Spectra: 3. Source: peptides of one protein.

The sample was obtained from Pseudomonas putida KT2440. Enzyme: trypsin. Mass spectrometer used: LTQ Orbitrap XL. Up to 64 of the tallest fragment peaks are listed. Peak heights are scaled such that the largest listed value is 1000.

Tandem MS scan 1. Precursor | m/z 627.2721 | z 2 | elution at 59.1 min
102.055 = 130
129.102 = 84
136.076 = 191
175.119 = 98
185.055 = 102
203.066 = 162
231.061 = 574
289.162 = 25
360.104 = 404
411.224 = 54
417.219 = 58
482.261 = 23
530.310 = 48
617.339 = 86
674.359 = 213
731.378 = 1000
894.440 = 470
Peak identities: y7 at 731.378, b2 at 231.061, y8 at 894.440, b3 at 360.104, y6 at 674.359, Imm-Y at 136.076, a2 at 203.066, Imm-E at 102.055, y1 at 175.119, y5 at 617.339, y3 at 417.219, y4 at 530.310, y2 at 289.162
Proposed peptides:
#1 DDEYGGSLQNR (0.99)

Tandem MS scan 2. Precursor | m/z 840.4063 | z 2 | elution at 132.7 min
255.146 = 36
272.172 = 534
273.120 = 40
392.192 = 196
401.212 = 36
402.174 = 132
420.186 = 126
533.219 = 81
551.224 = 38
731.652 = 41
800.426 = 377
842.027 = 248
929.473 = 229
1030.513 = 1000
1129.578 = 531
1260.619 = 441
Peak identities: y9 at 1030.513, y2 at 272.172, y10 at 1129.578, y11 at 1260.619, y7 at 800.426, y8 at 929.473, a5 at 392.192, b5-H2O at 402.174, b5 at 420.186, b6-H2O at 533.219, b4 at 273.120, b6 at 551.224, y3 at 401.212, y2-NH3 at 255.146
Proposed peptides:
#1 SGAGFMVTEGTQIEPR (0.99)

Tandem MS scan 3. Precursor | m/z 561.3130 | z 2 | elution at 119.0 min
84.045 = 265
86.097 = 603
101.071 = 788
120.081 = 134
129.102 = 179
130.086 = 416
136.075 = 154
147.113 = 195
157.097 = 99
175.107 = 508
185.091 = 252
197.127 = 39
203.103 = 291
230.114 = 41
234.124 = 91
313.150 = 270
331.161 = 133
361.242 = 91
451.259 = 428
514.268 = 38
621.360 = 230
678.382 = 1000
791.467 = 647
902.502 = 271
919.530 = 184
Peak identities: y6 at 678.382, Imm-Q at 101.071, y7 at 791.467, Imm-L/I at 86.097, a2 at 175.107, y8-H2O²⁺ at 451.259, y1-NH3 at 130.086, b2 at 203.103, y8-NH3 at 902.502, b3-H2O at 313.150, Imm-Q-NH3 at 84.045, b2-H2O at 185.091, y5 at 621.360, y1 at 147.113, y8 at 919.530, y1-H2O at 129.102, Imm-Y at 136.075, b3 at 331.161, y3 at 361.242, TQ internal at 230.114
Proposed peptides:
#1 TTQLGPYTLK (0.99)

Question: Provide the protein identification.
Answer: NADH-dependent flavin oxidoreductase, Oye family (PP_2486, Q88K07).

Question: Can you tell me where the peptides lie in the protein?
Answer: TTQLGPYTLK (9-18), SGAGFMVTEGTQIEPR (50-65), DDEYGGSLQNR (202-212).

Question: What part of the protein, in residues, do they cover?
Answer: They account for 37 of the protein's 374 residues (10%).